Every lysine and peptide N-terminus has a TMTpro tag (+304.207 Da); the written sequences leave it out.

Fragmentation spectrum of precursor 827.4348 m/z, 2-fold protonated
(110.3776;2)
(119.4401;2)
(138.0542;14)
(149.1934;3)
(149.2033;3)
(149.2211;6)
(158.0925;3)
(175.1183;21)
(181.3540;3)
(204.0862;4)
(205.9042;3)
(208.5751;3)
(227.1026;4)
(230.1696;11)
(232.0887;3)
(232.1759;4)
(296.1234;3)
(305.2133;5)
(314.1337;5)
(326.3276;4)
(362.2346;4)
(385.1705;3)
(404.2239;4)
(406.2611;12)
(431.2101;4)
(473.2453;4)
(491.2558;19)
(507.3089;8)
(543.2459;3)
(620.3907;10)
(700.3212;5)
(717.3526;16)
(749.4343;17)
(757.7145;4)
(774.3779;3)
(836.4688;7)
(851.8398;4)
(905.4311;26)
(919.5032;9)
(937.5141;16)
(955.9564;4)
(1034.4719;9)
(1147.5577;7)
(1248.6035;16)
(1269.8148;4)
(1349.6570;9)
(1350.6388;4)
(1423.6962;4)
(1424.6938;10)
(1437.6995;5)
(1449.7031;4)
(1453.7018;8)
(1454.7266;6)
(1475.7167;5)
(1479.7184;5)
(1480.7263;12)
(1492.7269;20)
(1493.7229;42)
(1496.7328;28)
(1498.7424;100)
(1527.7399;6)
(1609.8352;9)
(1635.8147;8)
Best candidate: TTLESTPESASAR - confident
Monoisotopic mass: 1652.8542 Da
Precursor error: +0.5 ppm
Matched intensity: 37%
Bonds covered: 9 of 12
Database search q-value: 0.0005
Organism: Mus musculus
Observed mass: 1652.855 Da
Ions assigned:
158.0925 y1-NH3
175.1183 y1
296.1234 internal-PES-H2O
305.2133 whole tag
314.1337 internal-PES
385.1705 internal-PESA
404.2239 y4
406.2611 b1
431.2101 internal-TLES
473.2453 y5-H2O
491.2558 y5
507.3089 b2
620.3907 b3
700.3212 y7-NH3
717.3526 y7
749.4343 b4
836.4688 b5
905.4311 y9
919.5032 b6-H2O
937.5141 b6
1034.4719 y10
1147.5577 y11
1248.6035 y12

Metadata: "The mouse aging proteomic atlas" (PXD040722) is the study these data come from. Taxon: Mus musculus. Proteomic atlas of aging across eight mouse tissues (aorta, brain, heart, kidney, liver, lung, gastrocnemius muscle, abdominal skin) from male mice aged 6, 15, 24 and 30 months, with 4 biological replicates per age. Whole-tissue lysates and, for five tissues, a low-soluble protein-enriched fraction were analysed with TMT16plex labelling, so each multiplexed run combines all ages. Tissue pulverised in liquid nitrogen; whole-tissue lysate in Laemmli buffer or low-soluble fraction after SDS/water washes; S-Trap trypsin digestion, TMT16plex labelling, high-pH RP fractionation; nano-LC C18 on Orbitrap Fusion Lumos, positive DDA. The sample: strain: C57BL/6J; genotype: wild type; mixed in run: ages 6, 15, 24 and 30 months. The peptides result from digestion with trypsin. MS instrument: Orbitrap Fusion Lumos.